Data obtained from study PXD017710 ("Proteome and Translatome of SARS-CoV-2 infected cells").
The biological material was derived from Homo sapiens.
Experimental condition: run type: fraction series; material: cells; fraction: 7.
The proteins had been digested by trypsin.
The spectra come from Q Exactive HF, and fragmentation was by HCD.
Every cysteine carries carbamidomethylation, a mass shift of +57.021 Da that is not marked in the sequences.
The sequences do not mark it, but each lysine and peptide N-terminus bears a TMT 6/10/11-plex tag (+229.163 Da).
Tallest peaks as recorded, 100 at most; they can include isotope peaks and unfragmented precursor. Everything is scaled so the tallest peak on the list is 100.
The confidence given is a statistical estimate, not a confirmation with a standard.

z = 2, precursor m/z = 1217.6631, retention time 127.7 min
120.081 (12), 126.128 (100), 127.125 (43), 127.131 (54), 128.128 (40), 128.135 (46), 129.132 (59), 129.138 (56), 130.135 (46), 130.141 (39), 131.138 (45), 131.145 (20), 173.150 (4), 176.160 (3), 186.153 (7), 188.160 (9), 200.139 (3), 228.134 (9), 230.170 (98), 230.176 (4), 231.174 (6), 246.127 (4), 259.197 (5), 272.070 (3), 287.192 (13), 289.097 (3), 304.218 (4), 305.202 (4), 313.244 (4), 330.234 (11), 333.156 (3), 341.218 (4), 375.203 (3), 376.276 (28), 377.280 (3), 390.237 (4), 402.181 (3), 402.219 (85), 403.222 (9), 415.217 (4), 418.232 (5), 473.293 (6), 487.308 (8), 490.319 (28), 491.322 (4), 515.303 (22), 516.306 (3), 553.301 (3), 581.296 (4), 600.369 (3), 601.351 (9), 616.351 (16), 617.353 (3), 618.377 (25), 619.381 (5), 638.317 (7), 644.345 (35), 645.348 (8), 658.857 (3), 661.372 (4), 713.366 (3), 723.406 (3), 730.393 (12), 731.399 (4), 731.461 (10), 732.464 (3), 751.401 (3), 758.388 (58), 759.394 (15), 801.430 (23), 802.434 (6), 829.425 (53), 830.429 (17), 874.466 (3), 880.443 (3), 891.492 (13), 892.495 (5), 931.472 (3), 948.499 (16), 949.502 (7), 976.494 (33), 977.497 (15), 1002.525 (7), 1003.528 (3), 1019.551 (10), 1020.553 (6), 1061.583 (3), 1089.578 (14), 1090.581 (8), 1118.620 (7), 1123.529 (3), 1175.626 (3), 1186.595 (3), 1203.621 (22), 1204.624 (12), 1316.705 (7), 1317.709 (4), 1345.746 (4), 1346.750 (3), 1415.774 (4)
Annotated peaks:
ion	m/z
y1 +K	376.276
y2 +N	490.319
y3 +Q	618.377
y4 +I	731.461
y5 +C	891.492
y6 +Q	1019.551
y7 +V	1118.620
y8^2 +L	616.351
y9 +N	1345.746
b1 +G	287.192
b2 +D	402.219
b3 +L	515.303
b4 +E	644.345
b5 +N	758.388
b6 +A	829.425
b7 +F	976.494
b8 +L	1089.578
b9 +N	1203.621
b10 +L	1316.705
b11 +V	1415.774
y2-NH3	473.293
y3-H2O	600.369
y3-NH3	601.351
y5-NH3	874.466
y6-NH3	1002.525
b9-NH3	1186.595
a1	259.197
a3	487.308
a5	730.393
a6	801.430
a7	948.499
a8	1061.583
a9	1175.626
internal-LN-CO	200.139
internal-LN	228.134
internal-QC	289.097
internal-NAF	333.156
internal-LNL	341.218
internal-FLN	375.203
internal-QCI	402.181
F immonium	120.081
cleaved tag	230.170
reporter ion	126.128
reporter ion	127.125
reporter ion	127.131
reporter ion	128.128
reporter ion	128.135
reporter ion	129.132
reporter ion	129.138
reporter ion	130.135
reporter ion	130.141
reporter ion	131.138
reporter ion	131.145
cleaved tag 13C	231.174
y1 13C	377.280
b2 13C	403.222
y2 13C	491.322
b3 13C	516.306
y3 13C	619.381
b4 13C	645.348
a5 13C	731.399
y4 13C	732.464
b5 13C	759.394
a6 13C	802.434
b6 13C	830.429
y5 13C	892.495
a7 13C	949.502
b7 13C	977.497
y6-NH3 13C	1003.528
y6 13C	1020.553
b8 13C	1090.581
b9 13C	1204.624
b10 13C	1317.709
y9 13C	1346.750
Best match: GDLENAFLNLVQCIQNK
Estimated confidence: 0.99
Lower-ranked matches: none in contention
Calculated monoisotopic mass: 2433.3092 Da
Matched intensity: 93%
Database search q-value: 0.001
Source protein: Annexin A2 (ANXA2, P07355)